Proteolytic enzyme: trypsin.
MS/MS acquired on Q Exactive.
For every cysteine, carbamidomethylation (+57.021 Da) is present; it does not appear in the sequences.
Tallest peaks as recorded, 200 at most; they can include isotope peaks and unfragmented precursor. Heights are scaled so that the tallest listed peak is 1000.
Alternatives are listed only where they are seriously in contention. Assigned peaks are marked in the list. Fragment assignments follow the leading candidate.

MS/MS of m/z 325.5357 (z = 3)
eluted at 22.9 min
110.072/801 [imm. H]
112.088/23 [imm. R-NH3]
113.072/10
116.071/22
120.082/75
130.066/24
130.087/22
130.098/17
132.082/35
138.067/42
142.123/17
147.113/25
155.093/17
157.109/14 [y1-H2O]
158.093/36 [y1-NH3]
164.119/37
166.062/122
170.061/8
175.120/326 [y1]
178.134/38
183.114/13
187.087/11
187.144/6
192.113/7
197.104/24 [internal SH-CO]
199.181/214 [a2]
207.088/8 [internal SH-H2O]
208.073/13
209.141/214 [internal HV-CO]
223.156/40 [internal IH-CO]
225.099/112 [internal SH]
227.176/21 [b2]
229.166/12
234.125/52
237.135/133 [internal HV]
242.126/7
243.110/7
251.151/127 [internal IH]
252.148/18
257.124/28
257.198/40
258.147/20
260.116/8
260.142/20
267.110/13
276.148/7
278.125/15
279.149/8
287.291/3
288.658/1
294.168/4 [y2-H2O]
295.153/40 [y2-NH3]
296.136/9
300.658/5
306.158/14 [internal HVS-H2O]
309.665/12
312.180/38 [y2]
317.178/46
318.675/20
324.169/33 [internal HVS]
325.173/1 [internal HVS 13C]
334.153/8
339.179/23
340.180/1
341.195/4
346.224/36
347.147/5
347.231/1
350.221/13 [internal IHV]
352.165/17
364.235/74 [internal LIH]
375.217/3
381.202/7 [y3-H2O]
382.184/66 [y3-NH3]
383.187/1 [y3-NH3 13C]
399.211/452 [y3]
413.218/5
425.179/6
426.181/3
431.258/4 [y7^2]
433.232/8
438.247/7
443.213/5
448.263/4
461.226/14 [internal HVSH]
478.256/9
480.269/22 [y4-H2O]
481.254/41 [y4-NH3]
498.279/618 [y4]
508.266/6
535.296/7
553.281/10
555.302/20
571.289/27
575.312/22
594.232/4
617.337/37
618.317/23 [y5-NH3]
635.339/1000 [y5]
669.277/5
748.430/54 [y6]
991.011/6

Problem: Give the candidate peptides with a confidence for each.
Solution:
  ILIHVSHR (confidence 99%)

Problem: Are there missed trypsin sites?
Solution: No missed cleavages.

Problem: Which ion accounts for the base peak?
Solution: Identity of m/z 635.339: y5 - the last 5 residues (HVSHR), charge 1+.

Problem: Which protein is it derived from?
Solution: Histidine--tRNA ligase (hisS, A0AAE6M688, Treponema phagedenis), residues 159 to 166.

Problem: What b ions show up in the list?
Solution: b2.